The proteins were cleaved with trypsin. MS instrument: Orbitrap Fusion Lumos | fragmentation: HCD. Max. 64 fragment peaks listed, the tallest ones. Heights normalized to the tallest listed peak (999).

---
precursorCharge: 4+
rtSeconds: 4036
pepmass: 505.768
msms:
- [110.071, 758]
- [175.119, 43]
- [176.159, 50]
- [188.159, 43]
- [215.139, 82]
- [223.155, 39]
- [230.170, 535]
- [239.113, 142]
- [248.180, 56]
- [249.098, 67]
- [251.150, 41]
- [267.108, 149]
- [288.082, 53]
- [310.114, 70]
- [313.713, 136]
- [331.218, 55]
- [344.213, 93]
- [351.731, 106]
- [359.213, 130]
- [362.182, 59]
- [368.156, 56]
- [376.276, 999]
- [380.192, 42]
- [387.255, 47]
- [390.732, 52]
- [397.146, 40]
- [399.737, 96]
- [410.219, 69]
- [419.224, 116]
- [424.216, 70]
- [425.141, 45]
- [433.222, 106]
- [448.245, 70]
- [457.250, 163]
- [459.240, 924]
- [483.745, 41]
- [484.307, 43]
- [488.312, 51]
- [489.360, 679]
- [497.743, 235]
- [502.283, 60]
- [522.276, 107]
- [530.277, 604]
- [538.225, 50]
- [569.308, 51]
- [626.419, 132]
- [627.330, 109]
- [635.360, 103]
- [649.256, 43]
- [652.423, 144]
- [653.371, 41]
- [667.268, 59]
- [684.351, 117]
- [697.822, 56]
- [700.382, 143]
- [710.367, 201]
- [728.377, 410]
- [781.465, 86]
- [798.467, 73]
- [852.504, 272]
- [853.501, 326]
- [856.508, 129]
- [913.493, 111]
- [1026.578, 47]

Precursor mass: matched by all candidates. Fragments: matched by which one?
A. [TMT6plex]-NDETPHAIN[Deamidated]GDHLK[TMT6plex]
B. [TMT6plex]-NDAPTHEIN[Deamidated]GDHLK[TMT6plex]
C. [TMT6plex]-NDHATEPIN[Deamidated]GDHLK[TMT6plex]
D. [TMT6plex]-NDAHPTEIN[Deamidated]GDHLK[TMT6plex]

Choice B ([TMT6plex]-NDAPTHEIN[Deamidated]GDHLK[TMT6plex]). The b and y ion matches total 13 for A, 17 for B, 13 for C and 15 for D.

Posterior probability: 99%
Labelled peaks: 110.07 [Imm-H], 223.16 [internal-HL-CO], 230.17 [intact tag], 239.11 [internal-TH], 249.10 [internal-HE-H2O], 251.15 [internal-HL], 267.11 [internal-HE], 288.08 [internal-N[Deamidated]GD], 310.11 [internal-GDH], 313.71 [y3²⁺], 344.21 [b1], 362.18 [internal-HEI-H2O], 368.16 [internal-THE], 376.28 [y1], 380.19 [internal-HEI], 390.73 [y5-H2O²⁺], 399.74 [y5²⁺], 424.22 [b6-H2O²⁺], 425.14 [internal-N[Deamidated]GDH], 433.22 [b6²⁺], 448.25 [y6-H2O²⁺], 457.25 [y6²⁺], 459.24 [b2], 489.36 [y2], 497.74 [b7²⁺], 502.28 [a3], 530.28 [b3], 569.31 [y8-H2O²⁺], 626.42 [y3], 627.33 [b4], 697.82 [b11²⁺], 700.38 [a5], 710.37 [b5-H2O], 728.38 [b5], 798.47 [y5], 913.49 [y6], 1026.58 [y7]